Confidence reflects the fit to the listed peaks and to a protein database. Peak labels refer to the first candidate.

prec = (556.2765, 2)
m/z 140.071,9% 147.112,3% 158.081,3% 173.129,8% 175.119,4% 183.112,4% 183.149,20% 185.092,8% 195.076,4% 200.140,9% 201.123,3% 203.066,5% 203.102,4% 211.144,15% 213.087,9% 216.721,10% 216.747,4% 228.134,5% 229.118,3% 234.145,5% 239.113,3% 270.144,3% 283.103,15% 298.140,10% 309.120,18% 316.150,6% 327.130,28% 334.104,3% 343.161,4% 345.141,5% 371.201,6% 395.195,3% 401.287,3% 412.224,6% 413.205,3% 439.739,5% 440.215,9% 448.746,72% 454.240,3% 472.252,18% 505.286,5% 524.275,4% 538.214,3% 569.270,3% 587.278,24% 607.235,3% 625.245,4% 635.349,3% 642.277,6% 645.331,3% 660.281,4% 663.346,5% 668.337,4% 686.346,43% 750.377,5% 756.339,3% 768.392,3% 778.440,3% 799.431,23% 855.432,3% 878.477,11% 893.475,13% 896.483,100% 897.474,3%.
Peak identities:
175.119  y1
401.287  y3
778.440  y6
893.475  y7
334.104  b3
524.275  p-CH4SO++
Proposed peptide: AM(+15.99)DYDVLLR (prob. 90%)
Mass error: +0.5 ppm | Share of listed intensity explained: 5% | Order not shown by the fragments: A1-M2, Y4-V6
Likely also present: ETNLDSLPLVDTHSK/3 at m/z 556.95, with y1 147.112, y2 234.145, b3 345.141, y3 371.201, y4 472.252, y5 587.278, b6 660.281, y6 686.346, y7 799.431, y8 896.483

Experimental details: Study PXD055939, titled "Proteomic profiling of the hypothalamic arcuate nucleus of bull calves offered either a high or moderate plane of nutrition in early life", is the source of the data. The material is from Bos taurus. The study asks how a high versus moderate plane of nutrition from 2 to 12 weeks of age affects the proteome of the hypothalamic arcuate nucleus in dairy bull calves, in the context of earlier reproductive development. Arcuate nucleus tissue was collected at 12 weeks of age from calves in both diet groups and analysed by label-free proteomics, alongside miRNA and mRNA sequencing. Experimental condition: material: hypothalamic arcuate nucleus. Digestion enzyme: trypsin. Precursors were fragmented using HCD; instrument: Q Exactive HF.